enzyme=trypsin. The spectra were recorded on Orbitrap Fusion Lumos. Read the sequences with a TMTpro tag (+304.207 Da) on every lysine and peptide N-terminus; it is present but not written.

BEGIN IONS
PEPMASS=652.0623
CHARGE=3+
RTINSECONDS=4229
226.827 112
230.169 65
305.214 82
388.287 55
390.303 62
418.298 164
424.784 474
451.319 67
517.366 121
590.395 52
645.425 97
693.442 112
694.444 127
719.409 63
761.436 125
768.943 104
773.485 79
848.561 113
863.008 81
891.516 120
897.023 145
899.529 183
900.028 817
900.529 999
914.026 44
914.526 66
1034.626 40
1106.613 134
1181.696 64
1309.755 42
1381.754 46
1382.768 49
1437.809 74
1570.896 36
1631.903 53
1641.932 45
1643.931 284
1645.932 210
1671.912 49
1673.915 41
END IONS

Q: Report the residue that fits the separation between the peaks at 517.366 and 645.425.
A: A residue mass of 128.059, that of glutamine (Q), matches the observed gap of 128.059.

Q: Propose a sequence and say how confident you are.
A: LVQQFADAGIRK (confidence 99%)

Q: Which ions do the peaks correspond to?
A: 451.32 y(1) +K, 848.56 y(5), 424.78 y(5)++, 1034.63 y(7) +AD, 1181.70 y(8) +F, 1309.76 y(9) +Q, 1437.81 y(10) +Q, 719.41 y(10)++, 768.94 y(11)++ +V, 418.30 b(1) +L, 517.37 b(2) +V, 645.43 b(3) +Q, 773.49 b(4) +Q, 1106.61 b(7) +FAD, 590.40 y(2)-NH3, 390.30 a(1), 305.21 cleaved tag

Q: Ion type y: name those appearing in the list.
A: y1, y5, y7, y8, y9, y10 and y11.

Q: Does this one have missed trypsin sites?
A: 1, after R11.